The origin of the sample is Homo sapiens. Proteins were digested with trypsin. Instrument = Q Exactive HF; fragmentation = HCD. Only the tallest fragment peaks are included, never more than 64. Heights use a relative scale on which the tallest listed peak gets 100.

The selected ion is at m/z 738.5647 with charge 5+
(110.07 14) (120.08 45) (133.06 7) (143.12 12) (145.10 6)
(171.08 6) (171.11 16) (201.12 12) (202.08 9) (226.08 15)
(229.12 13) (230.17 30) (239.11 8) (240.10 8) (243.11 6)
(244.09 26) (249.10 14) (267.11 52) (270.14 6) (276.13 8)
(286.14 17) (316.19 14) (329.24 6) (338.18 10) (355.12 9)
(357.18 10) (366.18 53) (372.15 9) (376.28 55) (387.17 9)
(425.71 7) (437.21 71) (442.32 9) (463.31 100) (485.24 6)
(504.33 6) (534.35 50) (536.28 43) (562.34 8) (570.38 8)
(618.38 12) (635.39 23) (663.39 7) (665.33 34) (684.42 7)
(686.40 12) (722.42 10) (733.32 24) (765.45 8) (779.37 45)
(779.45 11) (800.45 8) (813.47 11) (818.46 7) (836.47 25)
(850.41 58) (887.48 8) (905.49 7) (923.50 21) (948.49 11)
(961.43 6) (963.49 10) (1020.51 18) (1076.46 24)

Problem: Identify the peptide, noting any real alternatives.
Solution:
#1 [Acetyl]-SHVAVENALGLDQQFAGLDLNSSDNQSGGSTASK[TMT6plex], probability 99%

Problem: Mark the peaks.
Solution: 110.07: immonium H, 120.08: immonium F, 143.12: VA-CO internal, 171.11: VA internal, 201.12: VE-CO internal, 202.08: NS internal, 226.08: EN-H2O internal, 229.12: VE internal, 230.17: intact tag, 239.11: a2, 243.11: NQ internal, 244.09: EN internal, 249.10: b2-H2O, 267.11: b2, 276.13: QF internal, 286.14: GLD internal, 338.18: a3, 357.18: LDQ internal, 366.18: b3, 372.15: DQQ internal, 376.28: y1, 425.71: b8(2+), 437.21: b4, 463.31: y2, 485.24: LDQQ internal, 534.35: y3, 536.28: b5, 635.39: y4, 665.33: b6, 722.42: y5, 779.37: b7, 779.45: y6, 818.46: y7-H2O, 836.47: y7, 850.41: b8, 905.49: y8-H2O, 923.50: y8, 963.49: b9, 1020.51: b10
Probable second peptide in the scan: [TMT6plex]-DASDDLDDLNFFNQK[TMT6plex]/3 at m/z 739.04, with 504.33: y2, 618.38: y3, 733.32: b5, 765.45: y4, 961.43: b7, 1076.46: b8